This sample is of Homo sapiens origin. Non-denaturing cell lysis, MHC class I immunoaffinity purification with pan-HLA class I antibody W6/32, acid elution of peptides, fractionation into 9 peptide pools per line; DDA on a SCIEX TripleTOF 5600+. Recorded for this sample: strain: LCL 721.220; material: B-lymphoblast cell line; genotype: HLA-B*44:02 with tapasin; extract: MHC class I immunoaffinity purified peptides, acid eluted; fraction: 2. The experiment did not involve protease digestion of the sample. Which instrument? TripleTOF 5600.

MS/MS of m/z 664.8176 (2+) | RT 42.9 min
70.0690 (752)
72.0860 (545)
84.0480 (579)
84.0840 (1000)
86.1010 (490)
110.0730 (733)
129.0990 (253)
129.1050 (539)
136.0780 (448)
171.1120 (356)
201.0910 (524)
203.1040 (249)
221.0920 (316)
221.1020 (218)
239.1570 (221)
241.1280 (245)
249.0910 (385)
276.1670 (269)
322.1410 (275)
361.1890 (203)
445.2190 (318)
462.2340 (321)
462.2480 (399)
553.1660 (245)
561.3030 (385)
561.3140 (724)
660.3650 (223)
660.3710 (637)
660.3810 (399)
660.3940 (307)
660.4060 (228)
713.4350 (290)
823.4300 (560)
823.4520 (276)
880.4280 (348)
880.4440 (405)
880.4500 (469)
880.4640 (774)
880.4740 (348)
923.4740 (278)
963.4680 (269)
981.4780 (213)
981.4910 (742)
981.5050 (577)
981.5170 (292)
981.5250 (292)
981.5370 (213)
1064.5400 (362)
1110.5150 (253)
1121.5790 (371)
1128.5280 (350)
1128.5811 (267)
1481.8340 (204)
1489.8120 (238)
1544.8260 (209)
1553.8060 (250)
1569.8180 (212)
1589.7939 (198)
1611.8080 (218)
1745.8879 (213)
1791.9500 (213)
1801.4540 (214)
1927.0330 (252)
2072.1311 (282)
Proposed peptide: AEM[+15.9949]TGYVVTRW
Assignment confidence: 80%
Close rivals: SEMTGYVVTRW 20%
Observed mass: 1327.621 Da
Fragment assignments (top candidate): 136.0780: Y immonium, 201.0910: b2, 445.2190: y3-NH3, 462.2480: y3, 561.3140: y4, 660.3810: y5, 823.4520: y6, 880.4640: y7, 981.5170: y8